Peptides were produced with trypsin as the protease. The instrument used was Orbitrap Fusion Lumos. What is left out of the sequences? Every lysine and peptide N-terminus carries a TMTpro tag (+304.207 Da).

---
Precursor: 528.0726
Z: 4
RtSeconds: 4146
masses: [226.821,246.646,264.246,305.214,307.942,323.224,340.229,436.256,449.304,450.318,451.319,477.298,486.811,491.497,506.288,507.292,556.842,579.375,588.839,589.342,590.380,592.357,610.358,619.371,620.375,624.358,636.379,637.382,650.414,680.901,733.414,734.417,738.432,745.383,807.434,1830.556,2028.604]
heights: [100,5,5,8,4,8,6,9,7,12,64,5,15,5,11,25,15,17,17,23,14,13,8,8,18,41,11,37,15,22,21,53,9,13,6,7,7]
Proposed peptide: RVLALDM[Oxidation]GALVAGAK, probability 0.99
Chemical formula: C81[13C]14H167N21[15N]4O25S; Matched intensity: 34%; Backbone bonds with an ion: 7 of 14
Fragment assignments: [(305.21, "intact tag"), (451.32, "y1"), (486.81, "b6^2"), (579.38, "y3"), (588.84, "b8^2"), (589.34, "b8^2 M+1"), (624.36, "b9^2"), (650.41, "y4"), (680.90, "b10^2")]